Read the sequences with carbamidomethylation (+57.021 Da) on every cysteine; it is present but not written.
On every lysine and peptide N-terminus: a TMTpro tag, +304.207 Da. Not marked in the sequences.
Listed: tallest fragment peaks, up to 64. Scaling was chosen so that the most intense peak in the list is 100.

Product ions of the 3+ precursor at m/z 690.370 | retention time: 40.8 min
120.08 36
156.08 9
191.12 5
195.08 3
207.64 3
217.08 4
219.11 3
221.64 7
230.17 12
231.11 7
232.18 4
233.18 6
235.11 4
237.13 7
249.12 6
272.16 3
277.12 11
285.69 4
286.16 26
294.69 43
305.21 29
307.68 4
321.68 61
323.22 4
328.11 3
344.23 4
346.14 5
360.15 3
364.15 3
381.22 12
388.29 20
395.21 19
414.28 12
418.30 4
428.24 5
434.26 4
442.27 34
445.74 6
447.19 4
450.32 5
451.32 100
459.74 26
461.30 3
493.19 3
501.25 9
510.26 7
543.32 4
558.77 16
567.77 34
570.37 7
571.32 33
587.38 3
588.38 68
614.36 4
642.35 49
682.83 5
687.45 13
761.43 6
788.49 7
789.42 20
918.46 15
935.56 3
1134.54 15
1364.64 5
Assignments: y1 +K at 451.32, y2 +H at 588.38, y2^2+ at 294.69, y3 +V at 687.45, y3^2+ at 344.23, y4 +T at 788.49, y5 +F at 935.56, b1 +H at 442.27, b1^2+ at 221.64, b2 +E at 571.32, b2^2+ at 286.16, b3 +A at 642.35, b3^2+ at 321.68, b4 +F at 789.42, b4^2+ at 395.21, b5 +E at 918.46, b5^2+ at 459.74, b6^2+ +T at 510.26, b7 +D at 1134.54, b7^2+ at 567.77, y2-H2O at 570.37, b6-H2O^2+ at 501.25, b7-H2O^2+ at 558.77, b9-H2O at 1364.64, b9-H2O^2+ at 682.83, a1 at 414.28, a2 at 543.32, a3 at 614.36, a4 at 761.43, int(AF-CO) at 191.12, int(TD) at 217.08, int(AF) at 219.11, int(FT-H2O) at 231.11, int(VH) at 237.13, int(FT) at 249.12, int(FE) at 277.12, int(TDF-H2O) at 346.14, int(TDF) at 364.15, int(FETD) at 493.19, Imm-F at 120.08, intact tag at 305.21
Putative peptide: HEAFETDFTVHK
Confidence: near certain
Mods: only the fixed ones
Explained intensity: 86%
Cleavages seen: 11 of 11
Observed mass: 2068.088 Da
Order not shown by the fragments: none

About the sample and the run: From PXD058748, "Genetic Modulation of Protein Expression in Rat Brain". The sample comes from Rattus norvegicus. The sample: material: whole brain. enzyme=trypsin. Instrument used: Orbitrap Fusion. Fragmentation used: HCD.